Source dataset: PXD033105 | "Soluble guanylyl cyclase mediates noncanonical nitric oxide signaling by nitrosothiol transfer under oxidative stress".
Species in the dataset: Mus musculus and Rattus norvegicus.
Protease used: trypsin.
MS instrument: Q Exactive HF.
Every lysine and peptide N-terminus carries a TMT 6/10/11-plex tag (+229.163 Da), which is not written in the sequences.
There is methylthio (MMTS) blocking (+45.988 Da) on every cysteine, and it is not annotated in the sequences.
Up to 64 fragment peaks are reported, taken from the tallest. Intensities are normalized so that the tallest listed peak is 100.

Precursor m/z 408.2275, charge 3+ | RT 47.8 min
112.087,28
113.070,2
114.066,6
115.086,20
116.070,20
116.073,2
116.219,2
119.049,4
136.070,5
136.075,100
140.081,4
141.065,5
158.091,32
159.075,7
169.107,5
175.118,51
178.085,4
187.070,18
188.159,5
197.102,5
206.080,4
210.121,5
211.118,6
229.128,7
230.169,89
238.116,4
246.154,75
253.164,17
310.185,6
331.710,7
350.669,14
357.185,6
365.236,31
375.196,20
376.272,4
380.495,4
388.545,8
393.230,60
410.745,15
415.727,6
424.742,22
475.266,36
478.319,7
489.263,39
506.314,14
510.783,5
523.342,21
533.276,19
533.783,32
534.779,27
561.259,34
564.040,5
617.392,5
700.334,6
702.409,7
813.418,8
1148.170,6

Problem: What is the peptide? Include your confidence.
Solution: {"YLRGEEAR": 0.99}

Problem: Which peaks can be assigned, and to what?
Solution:
- y1+ +R, 175.12
- y2+ +A, 246.15
- y3+ +E, 375.20
- y5+ +GE, 561.26
- y7++ +LR, 415.73
- b1+ +Y, 393.23
- b2+ +L, 506.31
- b3++ +R, 331.71
- b5++ +GE, 424.74
- b6++ +E, 489.26
- y1-NH3+, 158.09
- y2-NH3+, 229.13
- y3-H2O+, 357.19
- y6-NH3+, 700.33
- y6-NH3++, 350.67
- y7-NH3+, 813.42
- b4-NH3+, 702.41
- a1+, 365.24
- a2+, 478.32
- internal GE-CO, 159.08
- internal GE, 187.07
- Imm-R-NH3, 112.09
- Imm-Y, 136.08
- cleaved tag, 230.17